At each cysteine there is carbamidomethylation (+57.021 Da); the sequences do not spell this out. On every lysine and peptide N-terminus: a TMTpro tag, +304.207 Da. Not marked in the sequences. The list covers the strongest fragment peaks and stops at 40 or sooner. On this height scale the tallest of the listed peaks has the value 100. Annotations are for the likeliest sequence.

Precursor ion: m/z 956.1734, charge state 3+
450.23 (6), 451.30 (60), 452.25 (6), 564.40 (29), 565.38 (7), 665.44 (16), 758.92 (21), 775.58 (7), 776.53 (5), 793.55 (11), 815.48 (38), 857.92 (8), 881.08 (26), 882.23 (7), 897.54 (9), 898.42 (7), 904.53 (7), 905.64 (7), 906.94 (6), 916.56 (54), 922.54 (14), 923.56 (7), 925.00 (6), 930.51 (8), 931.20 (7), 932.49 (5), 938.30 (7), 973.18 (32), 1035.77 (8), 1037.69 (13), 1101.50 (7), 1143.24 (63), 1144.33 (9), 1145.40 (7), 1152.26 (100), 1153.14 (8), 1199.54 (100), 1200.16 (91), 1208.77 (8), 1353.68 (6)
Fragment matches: 451.30 = y1 +K; 564.40 = y2 +I; 665.44 = y3 +T; 793.55 = y4 +Q; 922.54 = y5 +E; 1035.77 = y6 +I; 1353.68 = b9; 758.92 = b10++ +Y; 815.48 = b11++ +I; 881.08 = b12++ +M; 916.56 = b13++ +A; 973.18 = b14++ +I; 1037.69 = b15++ +E; 1101.50 = b16++ +Q; 1152.26 = b17++ +T; 1208.77 = b18++ +I; 775.58 = y4-H2O; 904.53 = y5-H2O; 1143.24 = b17-H2O++; 1199.54 = b18-H2O++; 452.25 = y1 13C; 565.38 = y2 13C; 923.56 = y5 13C
Sequence: VQLSN[+0.9840]DFDEYIMAIEQTIK, probability 65%; VQ[+0.9840]LSNDFDEYIMAIEQTIK, probability 15%
Observed mass: 2865.498 Da

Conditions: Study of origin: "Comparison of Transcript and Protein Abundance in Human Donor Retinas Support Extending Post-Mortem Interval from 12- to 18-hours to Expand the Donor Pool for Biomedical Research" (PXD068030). In terms of species, the sample is from Homo sapiens. Experimental condition: material: retina (macular punch inferior to fovea); mixed in multiplex: post-mortem interval 12 h and 18 h, 7 donors; fraction: high pH fraction 27% acetonitrile. For digestion, trypsin was used. Mass spectrometer: Orbitrap Eclipse. Fragmentation method: CID. MS2 resolution: low (0.5 m/z tolerance).